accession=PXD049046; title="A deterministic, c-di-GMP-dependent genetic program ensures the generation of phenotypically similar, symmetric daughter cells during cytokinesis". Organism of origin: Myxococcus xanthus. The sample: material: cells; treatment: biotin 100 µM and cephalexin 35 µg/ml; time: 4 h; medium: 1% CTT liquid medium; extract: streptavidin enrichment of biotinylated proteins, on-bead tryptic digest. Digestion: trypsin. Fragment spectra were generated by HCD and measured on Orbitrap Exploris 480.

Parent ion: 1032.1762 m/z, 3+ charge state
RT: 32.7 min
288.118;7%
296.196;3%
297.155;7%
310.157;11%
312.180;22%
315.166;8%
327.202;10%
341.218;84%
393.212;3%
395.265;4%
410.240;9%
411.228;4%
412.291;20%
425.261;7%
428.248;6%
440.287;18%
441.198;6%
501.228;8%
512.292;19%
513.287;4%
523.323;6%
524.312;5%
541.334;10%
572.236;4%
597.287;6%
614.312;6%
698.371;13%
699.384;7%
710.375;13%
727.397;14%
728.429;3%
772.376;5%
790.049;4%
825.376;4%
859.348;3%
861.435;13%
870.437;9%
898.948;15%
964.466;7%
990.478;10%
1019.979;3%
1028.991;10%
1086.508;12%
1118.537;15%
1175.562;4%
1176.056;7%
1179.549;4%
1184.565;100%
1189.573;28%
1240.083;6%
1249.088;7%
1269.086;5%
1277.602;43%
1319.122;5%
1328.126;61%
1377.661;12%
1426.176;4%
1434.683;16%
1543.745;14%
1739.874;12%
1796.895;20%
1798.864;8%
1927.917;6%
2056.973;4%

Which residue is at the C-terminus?
It is arginine (R).

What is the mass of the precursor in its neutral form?
3093.507 Da, i.e. (m/z − 1.00728) × 3.

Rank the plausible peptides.
ILNVTGEPVDEMGPVK[+226.0776]AQEYWSIHR, 0.90

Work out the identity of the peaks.
288.118 = int(TGE) | 297.155 = int(NVT-H2O) | 312.180 = y_2 | 315.166 = int(NVT) | 327.202 = int(LNV) | 341.218 = b_3 | 412.291 = a_4 | 425.261 = y_3 | 428.248 = int(LNVT) | 440.287 = b_4 | 441.198 = int(EPVD) | 512.292 = y_4 | 523.323 = b_5-H2O | 524.312 = b_5-NH3 | 541.334 = b_5 | 572.236 = int(PVDEM) | 698.371 = y_5 | 710.375 = b_7-NH3 | 727.397 = b_7 | 772.376 = y_10^2 | 861.435 = y_6 | 870.437 = y_12^2 | 898.948 = y_13^2 | 964.466 = y_14^2 | 990.478 = y_7 | 1019.979 = y_15-H2O^2 | 1028.991 = y_15^2 | 1086.508 = y_16^2 | 1118.537 = y_8 | 1175.562 = y_18-H2O^2 | 1176.056 = y_18-NH3^2 | 1184.565 = y_18^2 | 1189.573 = y_9 | 1240.083 = y_19-H2O^2 | 1249.088 = y_19^2 | 1269.086 = y_20-NH3^2 | 1277.602 = y_20^2 | 1319.122 = y_21-H2O^2 | 1328.126 = y_21^2 | 1377.661 = y_22^2 | 1426.176 = y_23-NH3^2 | 1434.683 = y_23^2 | 1543.745 = y_10 | 1739.874 = y_12 | 1796.895 = y_13 | 1927.917 = y_14 | 2056.973 = y_15

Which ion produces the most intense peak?
The identity of the m/z 1184.565 peak is y_18^2: the last 18 residues (PVDEMGPVKAQEYWSIHR), charge 2+.

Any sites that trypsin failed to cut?
None were missed.

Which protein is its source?
ATP synthase subunit beta (atpD, Q1CX36), residues 98 to 122.

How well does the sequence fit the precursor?
The mass error is +0.5 ppm, as the calculated m/z is 1032.1757.